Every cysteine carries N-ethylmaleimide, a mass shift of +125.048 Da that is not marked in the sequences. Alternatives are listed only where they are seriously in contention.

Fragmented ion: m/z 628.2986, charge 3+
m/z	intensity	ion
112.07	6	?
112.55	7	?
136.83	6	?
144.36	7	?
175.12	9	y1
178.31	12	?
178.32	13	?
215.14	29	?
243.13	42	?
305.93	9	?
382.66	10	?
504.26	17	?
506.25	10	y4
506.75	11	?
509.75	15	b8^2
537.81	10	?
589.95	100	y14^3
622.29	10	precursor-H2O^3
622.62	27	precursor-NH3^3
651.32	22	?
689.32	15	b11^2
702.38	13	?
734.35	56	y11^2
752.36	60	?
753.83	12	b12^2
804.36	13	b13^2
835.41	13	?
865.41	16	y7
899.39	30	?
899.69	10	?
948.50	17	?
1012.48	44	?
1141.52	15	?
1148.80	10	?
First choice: DSGRPWYRPFDETTR [highly likely]
Matched intensity: 41%
Backbone bonds with an ion: 7 of 14
Observed mass: 1881.874 Da
Specificity: one end was not made by the enzyme
Order taken from the database: S2-R4, P5-R8, P9-D11

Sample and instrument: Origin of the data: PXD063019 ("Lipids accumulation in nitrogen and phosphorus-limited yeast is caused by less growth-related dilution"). Species listed for the study: Yarrowia lipolytica and Rhodotorula toruloides. Recorded for this sample: strain: IFO0880; material: cells; method: label-free data-dependent acquisition, Orbitrap Fusion Lumos. The digest was prepared with trypsin. MS/MS fragmentation: HCD.